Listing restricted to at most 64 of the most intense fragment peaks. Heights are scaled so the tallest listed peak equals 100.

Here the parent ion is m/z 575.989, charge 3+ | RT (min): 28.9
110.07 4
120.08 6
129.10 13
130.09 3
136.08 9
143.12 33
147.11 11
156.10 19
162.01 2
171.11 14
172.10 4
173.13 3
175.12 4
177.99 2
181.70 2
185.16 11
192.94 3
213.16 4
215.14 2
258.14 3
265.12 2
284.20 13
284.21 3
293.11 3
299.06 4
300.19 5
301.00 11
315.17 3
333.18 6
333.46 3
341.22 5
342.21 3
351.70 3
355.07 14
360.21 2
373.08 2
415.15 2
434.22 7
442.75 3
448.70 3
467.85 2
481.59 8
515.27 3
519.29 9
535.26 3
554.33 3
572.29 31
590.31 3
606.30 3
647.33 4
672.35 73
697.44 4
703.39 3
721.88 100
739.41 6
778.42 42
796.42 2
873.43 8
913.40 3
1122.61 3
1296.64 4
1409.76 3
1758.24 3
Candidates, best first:
* GLIVK[Lactyl]NRPEGGVTGEK	good
Formula: C74H128N22O25
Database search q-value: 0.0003
Neutral mass: 1724.945 Da
Residues whose order the peaks leave open: G1-L2, P8-E9, G11-V12, G14-E15
Explained peaks: 129.10 is y1-H2O; 130.09 is y1-NH3; 143.12 is a2; 147.11 is y1; 171.11 is b2; 185.16 is internal IV-CO; 213.16 is internal IV; 258.14 is y2-H2O; 284.20 is b3; 300.19 is internal VK[Lactyl]; 315.17 is y3-H2O; 333.18 is y3; 434.22 is y4; 481.59 is y13 3+; 515.27 is y10 2+; 519.29 is y14 3+; 572.29 is y11 2+; 590.31 is y6; 647.33 is y7; 672.35 is y12 2+; 721.88 is y13 2+; 778.42 is y14 2+; 873.43 is y9

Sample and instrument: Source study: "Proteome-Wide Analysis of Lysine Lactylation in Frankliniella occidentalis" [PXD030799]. In terms of species, the sample is from Frankliniella sp. BIOUG14947-G11. Sample details: material: whole insect; extract: anti-lactyllysine immunoaffinity enrichment. For digestion, trypsin was used. Recorded with HCD fragmentation (instrument: Q Exactive HF).